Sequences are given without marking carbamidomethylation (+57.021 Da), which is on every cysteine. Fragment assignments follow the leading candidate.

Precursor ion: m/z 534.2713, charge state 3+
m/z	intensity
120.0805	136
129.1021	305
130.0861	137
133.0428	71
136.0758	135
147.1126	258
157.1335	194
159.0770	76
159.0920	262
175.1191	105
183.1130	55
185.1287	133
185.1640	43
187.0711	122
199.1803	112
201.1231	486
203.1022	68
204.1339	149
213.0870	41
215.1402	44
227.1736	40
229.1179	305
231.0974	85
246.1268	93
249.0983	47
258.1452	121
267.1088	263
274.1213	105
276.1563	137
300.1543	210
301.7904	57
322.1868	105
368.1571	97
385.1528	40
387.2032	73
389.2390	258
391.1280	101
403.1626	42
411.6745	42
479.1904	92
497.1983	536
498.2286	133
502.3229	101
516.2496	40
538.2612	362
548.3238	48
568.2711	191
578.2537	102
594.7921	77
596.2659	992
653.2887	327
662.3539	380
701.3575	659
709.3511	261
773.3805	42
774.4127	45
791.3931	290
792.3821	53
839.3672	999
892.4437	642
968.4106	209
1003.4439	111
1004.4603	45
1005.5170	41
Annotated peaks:
147.1126	y1 +K
276.1563	y2 +E
389.2390	y3 +L
502.3229	y4 +I
662.3539	y5 +C
791.3931	y6 +E
892.4437	y7 +T
267.1088	b2 +HE
368.1571	b3 +T
497.1983	b4 +E
596.2659	b5 +V
709.3511	b6 +L
129.1021	y1-H2O
130.0861	y1-NH3
258.1452	y2-H2O
773.3805	y6-H2O
479.1904	b4-H2O
578.2537	b5-H2O
792.3821	b7-H2O
568.2711	a5
199.1803	int IL-CO
201.1231	int EV-CO
203.1022	int ET-CO
213.0870	int ET-H2O
215.1402	int LT
227.1736	int IL
229.1179	int EV
231.0974	int ET
246.1268	int CI-CO
274.1213	int CI
385.1528	int ECI-H2O
387.2032	int CIL
391.1280	int TEC
403.1626	int ECI
516.2496	int ECIL
133.0428	Imm-C(cam)
Best hit: HETEVLTECILEK
Certainty: 90%
Other possibilities: none
Mods: only the fixed ones
Monoisotopic mass: 1599.7814 Da
Explained intensity: 59%
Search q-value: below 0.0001
Organism: Sordaria macrospora
Precursor neutral mass: 1599.792 Da
Residues whose order the peaks leave open: H1-E2

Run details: Source organism: Sordaria macrospora. Conditions of this sample: strain: R19027 (wild type); genotype: wild type; genome: PRJNA391581; material: mycelium; time: 7 days; medium: BMM liquid medium; method: trypsin digestion, pH 8. Digested with trypsin.